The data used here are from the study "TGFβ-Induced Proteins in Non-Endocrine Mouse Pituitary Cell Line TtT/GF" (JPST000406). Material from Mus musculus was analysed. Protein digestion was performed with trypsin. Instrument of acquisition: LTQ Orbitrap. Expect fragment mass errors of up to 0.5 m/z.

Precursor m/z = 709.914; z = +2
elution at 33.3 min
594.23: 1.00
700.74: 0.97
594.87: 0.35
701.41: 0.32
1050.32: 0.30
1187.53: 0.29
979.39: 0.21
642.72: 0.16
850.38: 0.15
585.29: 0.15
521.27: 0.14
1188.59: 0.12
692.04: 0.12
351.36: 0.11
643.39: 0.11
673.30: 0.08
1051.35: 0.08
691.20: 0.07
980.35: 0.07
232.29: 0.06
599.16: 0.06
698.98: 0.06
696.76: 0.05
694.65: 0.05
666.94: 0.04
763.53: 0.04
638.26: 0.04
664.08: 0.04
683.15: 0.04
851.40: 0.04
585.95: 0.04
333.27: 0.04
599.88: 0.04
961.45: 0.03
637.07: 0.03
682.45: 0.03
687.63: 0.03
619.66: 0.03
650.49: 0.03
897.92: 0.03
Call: K(+6.02)PHAESLELQVR(+6.02)
Chance of being right: 0.99
Formula: C49[13C]12H103N19O19; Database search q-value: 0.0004
Fragment matches: 521.27 (y4), 585.29 (y10-H2O++), 594.23 (y10++), 638.26 (b6-H2O), 642.72 (y11++), 650.49 (y5), 700.74 (parent-H2O++), 850.38 (y7), 851.40 (y7 M+1), 961.45 (y8-H2O), 979.39 (y8), 980.35 (y8 M+1), 1050.32 (y9), 1051.35 (y9 M+1), 1187.53 (y10), 1188.59 (y10 M+1)